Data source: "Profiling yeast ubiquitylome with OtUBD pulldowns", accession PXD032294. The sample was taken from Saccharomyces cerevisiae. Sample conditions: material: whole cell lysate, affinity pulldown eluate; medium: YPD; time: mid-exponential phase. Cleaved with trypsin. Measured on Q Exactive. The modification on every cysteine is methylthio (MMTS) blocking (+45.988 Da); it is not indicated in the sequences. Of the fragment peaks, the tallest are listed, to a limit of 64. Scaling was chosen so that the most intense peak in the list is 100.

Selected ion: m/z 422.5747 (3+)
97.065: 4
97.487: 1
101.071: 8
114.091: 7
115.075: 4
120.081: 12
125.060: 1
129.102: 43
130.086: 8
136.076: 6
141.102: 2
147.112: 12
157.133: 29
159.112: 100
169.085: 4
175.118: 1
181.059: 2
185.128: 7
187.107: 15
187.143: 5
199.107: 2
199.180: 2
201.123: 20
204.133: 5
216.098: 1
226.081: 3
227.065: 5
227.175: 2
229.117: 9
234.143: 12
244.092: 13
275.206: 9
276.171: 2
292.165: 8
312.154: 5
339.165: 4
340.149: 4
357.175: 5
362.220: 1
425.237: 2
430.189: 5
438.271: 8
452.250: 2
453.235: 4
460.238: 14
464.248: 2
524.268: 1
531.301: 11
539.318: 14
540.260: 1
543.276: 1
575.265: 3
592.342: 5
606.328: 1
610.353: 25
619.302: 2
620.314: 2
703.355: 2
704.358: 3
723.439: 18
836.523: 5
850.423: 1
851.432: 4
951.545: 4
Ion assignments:
Imm-Q	101.07
y1-H2O	129.10
y1-NH3	130.09
Imm-Y	136.08
y1	147.11
int. LA-CO	157.13
a2	159.11
int. LA	185.13
b2	187.11
int. IL-CO	199.18
int. DI-CO	201.12
int. QD-CO	216.10
int. IL	227.18
int. DI	229.12
int. QD	244.09
y2	275.21
int. YK	292.17
int. QDI	357.18
y6++	362.22
b4	430.19
y3	438.27
int. ATYK	464.25
y9-H2O++	531.30
y4	539.32
b5	543.28
y5-H2O	592.34
y5	610.35
y6	723.44
y7	836.52
y8	951.55
Candidates:
1) SVQDILATYKK: 0.99
Calculated monoisotopic mass: 1264.7027 Da
Intensity explained: 75%
Bond coverage: 9 of 10
Source protein: Protein transport protein SEC24 (SEC24, P40482)
Protein positions: 678-688